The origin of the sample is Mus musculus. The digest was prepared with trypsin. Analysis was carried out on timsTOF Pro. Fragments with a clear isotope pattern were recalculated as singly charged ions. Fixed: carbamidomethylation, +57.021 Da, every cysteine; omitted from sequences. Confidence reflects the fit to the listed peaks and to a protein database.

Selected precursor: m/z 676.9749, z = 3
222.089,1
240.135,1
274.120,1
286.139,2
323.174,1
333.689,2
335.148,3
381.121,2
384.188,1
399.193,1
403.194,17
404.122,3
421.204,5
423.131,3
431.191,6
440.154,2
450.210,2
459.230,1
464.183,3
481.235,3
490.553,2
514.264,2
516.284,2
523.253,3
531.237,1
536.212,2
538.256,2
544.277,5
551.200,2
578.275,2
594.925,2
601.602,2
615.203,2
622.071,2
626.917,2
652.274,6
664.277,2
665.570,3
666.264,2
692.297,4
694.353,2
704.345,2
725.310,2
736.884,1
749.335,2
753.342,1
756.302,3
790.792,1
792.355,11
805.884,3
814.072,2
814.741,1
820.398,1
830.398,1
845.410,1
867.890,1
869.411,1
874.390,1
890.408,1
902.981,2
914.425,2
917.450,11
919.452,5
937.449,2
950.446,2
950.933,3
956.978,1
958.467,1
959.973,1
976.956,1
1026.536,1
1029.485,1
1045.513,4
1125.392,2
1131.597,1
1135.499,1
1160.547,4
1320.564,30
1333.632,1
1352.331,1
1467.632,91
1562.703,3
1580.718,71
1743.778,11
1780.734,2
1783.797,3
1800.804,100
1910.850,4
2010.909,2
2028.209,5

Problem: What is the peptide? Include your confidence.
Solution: EVGYIFCDQPKDIECR
Est. probability: 99%

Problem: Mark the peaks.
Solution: 286.139 (b3), 335.148 (y2), 404.122 (int CDQ), 423.131 (int FCD), 431.191 (b4-H2O), 459.230 (y7++), 523.253 (y8++), 544.277 (b5-H2O), 652.274 (y10-NH3++), 692.297 (y5), 725.310 (y11-H2O++), 820.398 (y6), 917.450 (y7), 950.446 (y15++), 1045.513 (y8), 1160.547 (y9), 1320.564 (y10), 1467.632 (y11), 1562.703 (y12-H2O), 1580.718 (y12), 1743.778 (y13), 1783.797 (y14-NH3), 1800.804 (y14)